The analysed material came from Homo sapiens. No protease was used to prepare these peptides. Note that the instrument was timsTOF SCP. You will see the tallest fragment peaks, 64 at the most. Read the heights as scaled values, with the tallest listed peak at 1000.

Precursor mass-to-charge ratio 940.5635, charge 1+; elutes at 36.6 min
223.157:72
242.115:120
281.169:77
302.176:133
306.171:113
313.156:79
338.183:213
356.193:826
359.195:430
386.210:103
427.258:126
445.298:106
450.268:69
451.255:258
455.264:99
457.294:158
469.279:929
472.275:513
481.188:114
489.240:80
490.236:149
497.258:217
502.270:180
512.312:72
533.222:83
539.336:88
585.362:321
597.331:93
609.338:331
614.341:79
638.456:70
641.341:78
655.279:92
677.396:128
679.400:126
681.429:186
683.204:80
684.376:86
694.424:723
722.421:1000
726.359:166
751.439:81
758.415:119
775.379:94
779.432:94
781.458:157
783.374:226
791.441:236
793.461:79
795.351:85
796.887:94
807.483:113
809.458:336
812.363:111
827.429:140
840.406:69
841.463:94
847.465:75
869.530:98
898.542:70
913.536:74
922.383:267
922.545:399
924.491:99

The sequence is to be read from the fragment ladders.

The neutral mass calculated from the precursor m/z 940.5635 and charge 1+ is 939.556 Da.

y series, reading in from the C-terminus, initial value water plus a proton (19.018):
y ion 356.193: +337.175 = a gap that this step does not resolve
y ion 469.279: +113.086 = L/I
y ion 681.429: +212.150 = possibly L/I + V
The whole peptide (MH+) lies 259.13 above the last y ion, matching possibly K + M

b ions: N-terminus first, starting mass one proton (1.007):
b ion 359.195: +358.188 = a gap that this step does not resolve
b ion 472.275: +113.080 = L/I
b ion 585.362: +113.087 = L/I
b ion 722.421: +137.059 = H
b ion 809.458: +87.037 = S
MH+ minus water minus the last b ion: 113.09 = L/I

From b 359.195, y 681.429 and the neutral mass: 99.05 = V

These singly charged ions give only part of the sequence: <259.13>VLLHSL. Any L could be I.

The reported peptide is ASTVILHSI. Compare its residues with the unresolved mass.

259.13 = AST (calculated 259.117)
Its calculated mass is 939.539 Da, and the precursor gives 939.556.

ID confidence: 99%
Ion assignments: y3 356.193, y4 469.279, y6 681.429, b4 359.195, b5 472.275, b6 585.362, b7 722.421, b8 809.458, y3-H2O 338.183, b8-H2O 791.441, a7 694.424, a8 781.458, precursor-H2O 922.545